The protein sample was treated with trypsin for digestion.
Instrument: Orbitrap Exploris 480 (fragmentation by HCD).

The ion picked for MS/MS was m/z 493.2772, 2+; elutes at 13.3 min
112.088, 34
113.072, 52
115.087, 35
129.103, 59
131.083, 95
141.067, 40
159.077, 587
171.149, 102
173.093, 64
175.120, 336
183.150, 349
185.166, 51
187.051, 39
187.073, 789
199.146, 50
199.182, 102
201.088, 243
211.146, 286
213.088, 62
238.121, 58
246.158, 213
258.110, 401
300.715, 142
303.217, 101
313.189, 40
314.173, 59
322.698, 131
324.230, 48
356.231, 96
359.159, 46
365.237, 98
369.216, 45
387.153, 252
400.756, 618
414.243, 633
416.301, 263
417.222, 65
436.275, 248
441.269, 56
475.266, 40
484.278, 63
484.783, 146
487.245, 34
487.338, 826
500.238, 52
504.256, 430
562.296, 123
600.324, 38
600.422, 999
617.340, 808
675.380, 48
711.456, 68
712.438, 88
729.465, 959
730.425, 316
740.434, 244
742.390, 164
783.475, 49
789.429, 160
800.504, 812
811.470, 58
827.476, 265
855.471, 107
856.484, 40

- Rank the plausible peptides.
  GTPLLSQNR
Reliability: almost certain

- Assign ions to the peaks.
  - y1, 175.120
- y3, 417.222
- y4, 504.256
- y5, 617.340
- y6, 730.425
- y7, 827.476
- y7++, 414.243
- b2, 159.077
- b4, 369.216
- b2-H2O, 141.067
- b3-H2O, 238.121
- a2, 131.083
- internal-PLL, 324.230
- immonium R-NH3, 112.088

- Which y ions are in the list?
  y1, y3, y4, y5, y6 and y7.

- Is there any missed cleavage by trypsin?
  Missed cleavages: none.

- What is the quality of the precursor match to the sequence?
  By calculation the m/z is 493.2749, which means an error of +4.7 ppm.